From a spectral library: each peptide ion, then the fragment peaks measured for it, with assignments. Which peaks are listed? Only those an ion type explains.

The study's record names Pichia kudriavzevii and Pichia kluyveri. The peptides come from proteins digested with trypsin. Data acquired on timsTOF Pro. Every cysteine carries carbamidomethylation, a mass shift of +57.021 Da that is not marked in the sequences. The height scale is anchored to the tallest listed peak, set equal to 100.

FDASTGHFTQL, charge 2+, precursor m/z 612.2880
334.137 : 28 b3+
443.205 : 24 internal TGHF
530.231 : 18 y10-NH3++
537.738 : 17 b10-H2O++
603.283 : 17 precursor-H2O++
702.357 : 14 y6+
803.399 : 44 y7+
863.371 : 14 b8+
872.428 : 13 y8-H2O+
890.435 : 35 y8+
946.403 : 28 b9-H2O+
961.470 : 100 y9+
964.424 : 29 b9+
1059.465 : 27 y10-NH3+
1076.493 : 16 y10+
1092.464 : 13 b10+
Chance of being right: 0.99

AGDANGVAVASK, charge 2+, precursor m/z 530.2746
234.143 : 3 y2+
244.092 : 15 b3+
287.134 : 6 a4+
305.180 : 22 y3+
315.131 : 8 b4+
342.179 : 3 internal ANGV
404.250 : 19 y4+
412.146 : 8 b5-NH3+
429.173 : 9 b5+
457.734 : 3 y10-NH3++
469.168 : 18 b6-NH3+
475.288 : 70 y5+
485.749 : 3 y11-H2O++
486.243 : 4 y11-NH3++
521.270 : 14 precursor-H2O++
557.265 : 5 a7+
567.250 : 5 b7-H2O+
568.236 : 15 b7-NH3+
574.355 : 28 y6+
585.260 : 9 b7+
631.378 : 88 y7+
638.292 : 3 b8-H2O+
639.278 : 7 b8-NH3+
656.299 : 6 b8+
728.394 : 19 y8-NH3+
745.420 : 100 y8+
799.433 : 10 y9-NH3+
816.458 : 43 y9+
914.458 : 5 y10-NH3+
931.484 : 21 y10+
971.482 : 5 y11-NH3+
988.505 : 11 y11+
Chance of being right: 0.99

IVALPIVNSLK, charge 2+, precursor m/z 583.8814
213.158 : 4 b2+
284.197 : 10 b3+
310.212 : 4 internal PIV
347.228 : 2 y3+
385.743 : 8 y7++
397.278 : 3 b4+
442.282 : 3 y8++
461.272 : 4 y4+
560.342 : 7 y5+
624.373 : 4 internal PIVNSL
673.424 : 4 y6+
752.466 : 2 y7-H2O+
753.452 : 2 y7-NH3+
770.479 : 100 y7+
883.562 : 16 y8+
937.584 : 1 y9-NH3+
954.603 : 45 y9+
1053.674 : 2 y10+
Chance of being right: 0.99

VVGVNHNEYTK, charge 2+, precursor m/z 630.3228
411.221 : 8 y3+
531.255 : 100 y9++
557.278 : 13 b10++
578.343 : 7 a6+
580.785 : 36 y10++
606.337 : 6 b6+
621.319 : 20 precursor-H2O++
654.304 : 12 y5+
703.353 : 8 b7-NH3+
791.359 : 12 y6+
849.423 : 21 b8+
888.381 : 9 y7-NH3+
905.416 : 80 y7+
1004.465 : 19 y8+
1012.497 : 11 b9+
1061.507 : 50 y9+
1113.523 : 10 b10+
1160.570 : 6 y10+
Chance of being right: 0.99